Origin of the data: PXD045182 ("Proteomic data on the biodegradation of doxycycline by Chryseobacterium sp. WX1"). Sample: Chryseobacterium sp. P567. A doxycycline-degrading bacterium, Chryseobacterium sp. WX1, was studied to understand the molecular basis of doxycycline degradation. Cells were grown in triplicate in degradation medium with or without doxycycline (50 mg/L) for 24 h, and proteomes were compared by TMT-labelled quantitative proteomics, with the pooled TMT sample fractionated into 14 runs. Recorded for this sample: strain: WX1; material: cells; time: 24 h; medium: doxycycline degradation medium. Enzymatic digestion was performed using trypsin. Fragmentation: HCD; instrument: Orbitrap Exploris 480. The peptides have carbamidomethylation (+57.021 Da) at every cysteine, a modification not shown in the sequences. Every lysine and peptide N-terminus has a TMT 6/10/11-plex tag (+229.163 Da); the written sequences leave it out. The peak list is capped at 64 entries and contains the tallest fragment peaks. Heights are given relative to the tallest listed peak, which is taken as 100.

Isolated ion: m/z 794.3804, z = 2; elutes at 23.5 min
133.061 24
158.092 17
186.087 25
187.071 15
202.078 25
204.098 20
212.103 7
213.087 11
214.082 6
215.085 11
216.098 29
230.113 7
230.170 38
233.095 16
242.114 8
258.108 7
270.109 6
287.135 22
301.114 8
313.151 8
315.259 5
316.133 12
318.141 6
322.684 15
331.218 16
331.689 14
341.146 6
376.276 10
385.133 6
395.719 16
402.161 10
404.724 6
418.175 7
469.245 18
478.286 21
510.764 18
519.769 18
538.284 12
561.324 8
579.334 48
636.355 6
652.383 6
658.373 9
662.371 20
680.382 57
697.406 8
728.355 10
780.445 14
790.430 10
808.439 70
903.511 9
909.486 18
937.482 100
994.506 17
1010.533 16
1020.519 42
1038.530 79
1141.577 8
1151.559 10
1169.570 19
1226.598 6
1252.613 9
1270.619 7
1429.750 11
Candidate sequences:
- TFTTQETMTNAN | almost certain
Theoretical neutral mass: 1586.7449 Da; Error: +0.8 ppm; Share of listed intensity explained: 73%; Bonds covered: 11 of 11; Cleavage: one end was not made by the enzyme; Order not shown by the fragments: none
Ions assigned: 133.061 = y1, 204.098 = y2, 318.141 = y3, 331.218 = b1, 478.286 = b2, 579.334 = b3, 680.382 = b4, 808.439 = b5, 937.482 = b6, 1038.530 = b7, 1169.570 = b8, 1270.619 = b9, 186.087 = y2-H2O, 187.071 = y2-NH3, 301.114 = y3-NH3, 402.161 = y4-NH3, 561.324 = b3-H2O, 662.371 = b4-H2O, 790.430 = b5-H2O, 1020.519 = b7-H2O, 1151.559 = b8-H2O, 1252.613 = b9-H2O, 652.383 = a4, 780.445 = a5, 909.486 = a6, 1010.533 = a7, 1141.577 = a8, 212.103 = int. TQ-H2O, 215.085 = int. TM-H2O, 216.098 = int. TN, 230.113 = int. TQ, 233.095 = int. TM, 258.108 = int. QE, 287.135 = int. TNA, 418.175 = int. MTNA, 230.170 = whole tag